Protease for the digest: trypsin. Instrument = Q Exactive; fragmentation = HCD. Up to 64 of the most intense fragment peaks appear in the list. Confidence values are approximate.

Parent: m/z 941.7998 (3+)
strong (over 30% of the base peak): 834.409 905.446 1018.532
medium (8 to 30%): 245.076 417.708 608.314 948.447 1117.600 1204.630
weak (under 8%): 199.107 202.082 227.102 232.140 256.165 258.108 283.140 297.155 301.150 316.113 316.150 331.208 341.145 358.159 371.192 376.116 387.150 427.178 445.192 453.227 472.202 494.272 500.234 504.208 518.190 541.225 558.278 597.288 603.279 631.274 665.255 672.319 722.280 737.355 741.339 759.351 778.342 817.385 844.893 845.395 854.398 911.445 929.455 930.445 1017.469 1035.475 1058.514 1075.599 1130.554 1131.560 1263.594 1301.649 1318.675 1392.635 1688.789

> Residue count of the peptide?
Residues: 26.

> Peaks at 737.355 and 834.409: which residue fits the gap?
Spacing 97.054 -> proline (P), residue mass 97.053.

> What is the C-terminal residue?
R (arginine).

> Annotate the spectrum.
y7 (834.409); y9 (1018.532); y8 (905.446); y7++ (417.708); y5 (608.314); b9 (948.447); internal DE (245.076); y10 (1117.600); y11 (1204.630); y12 (1318.675); b6 (631.274); b7 (778.342); y2 (232.140); internal IDE (358.159); y6 (737.355); b10-H2O (1017.469); internal SIDE (445.192); b13 (1392.635); b4 (371.192); internal PEN (341.145); internal AADE (387.150); internal PENY (504.208); b5 (500.234); y7-NH3 (817.385); internal SID (316.150); internal ADE (316.113); internal PE (227.102); y3 (331.208); y8++ (453.227); b9-H2O (930.445); a6 (603.279); internal DEM (376.116); y4 (494.272); internal NS (202.082); internal AAD (258.108); internal PE-CO (199.107); b3 (256.165); y12-NH3 (1301.649); b16-H2O (1688.789); b12 (1263.594); b11-H2O isotope (1131.560); b11-H2O (1130.554); internal DELN (472.202); internal NSV-H2O (283.140); internal NSV (301.150); b10 (1035.475)

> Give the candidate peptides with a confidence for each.
1. IAADEMFGLSIDELNSVLAPENYVGR - 0.99